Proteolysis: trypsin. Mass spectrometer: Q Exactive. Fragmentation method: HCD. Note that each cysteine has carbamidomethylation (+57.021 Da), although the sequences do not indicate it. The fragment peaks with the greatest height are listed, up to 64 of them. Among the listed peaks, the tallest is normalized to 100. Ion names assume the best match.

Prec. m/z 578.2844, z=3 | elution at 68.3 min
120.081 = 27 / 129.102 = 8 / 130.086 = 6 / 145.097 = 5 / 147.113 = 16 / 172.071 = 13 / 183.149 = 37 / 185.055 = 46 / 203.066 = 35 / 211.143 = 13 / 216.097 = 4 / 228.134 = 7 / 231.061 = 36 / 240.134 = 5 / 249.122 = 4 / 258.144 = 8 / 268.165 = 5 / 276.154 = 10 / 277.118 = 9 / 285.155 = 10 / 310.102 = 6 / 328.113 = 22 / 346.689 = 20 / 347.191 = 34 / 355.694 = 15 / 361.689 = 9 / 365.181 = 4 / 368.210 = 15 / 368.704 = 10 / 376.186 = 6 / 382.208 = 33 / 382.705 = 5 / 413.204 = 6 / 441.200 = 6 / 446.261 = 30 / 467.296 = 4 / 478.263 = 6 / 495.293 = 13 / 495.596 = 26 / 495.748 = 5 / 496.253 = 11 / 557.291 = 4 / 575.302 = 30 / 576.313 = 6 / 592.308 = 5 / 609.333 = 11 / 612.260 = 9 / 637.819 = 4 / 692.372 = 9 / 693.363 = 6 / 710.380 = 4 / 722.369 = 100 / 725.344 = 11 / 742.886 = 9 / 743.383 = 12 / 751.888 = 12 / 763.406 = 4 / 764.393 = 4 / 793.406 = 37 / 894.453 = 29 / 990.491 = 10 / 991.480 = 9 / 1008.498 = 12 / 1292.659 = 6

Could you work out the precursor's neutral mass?
1731.831 Da, from (m/z − 1.00728) × 3.

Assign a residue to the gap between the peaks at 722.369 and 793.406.
The gap amounts to 71.037; the matching residue is alanine (A) at residue mass 71.037.

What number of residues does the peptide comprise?
Residue count: 16.

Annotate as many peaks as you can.
Imm-F	120.08
y1-H2O	129.10
y1-NH3	130.09
y1	147.11
GN internal	172.07
PI-CO internal	183.15
a2	203.07
PI internal	211.14
NT internal	216.10
NL internal	228.13
b2	231.06
FE-CO internal	249.12
y2-H2O	258.14
PIG internal	268.17
y2	276.15
FE internal	277.12
IGN internal	285.16
b3-H2O	310.10
b3	328.11
y3	347.19
y6++	361.69
FEV internal	376.19
PIGN internal	382.21
a4	413.20
b4	441.20
y4	446.26
PIGNL internal	495.29
y9-H2O++	495.75
y5-H2O	557.29
y5	575.30
PIGNLN internal	609.33
b6	612.26
y12-H2O++	637.82
y6	722.37
b7	725.34
y14-H2O++	742.89
y14-NH3++	743.38
y14++	751.89
y7	793.41
y8	894.45
y9-H2O	990.49
y9	1008.50

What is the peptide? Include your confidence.
DDPIGNLNTAFEVAEK 0.99

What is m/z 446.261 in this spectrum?
The peak at m/z 446.261 belongs to y4, i.e. the last 4 residues (VAEK), charge 1+.

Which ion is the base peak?
The ion at m/z 722.369 is y6, corresponding to the last 6 residues (FEVAEK), charge 1+.

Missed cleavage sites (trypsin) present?
None were missed.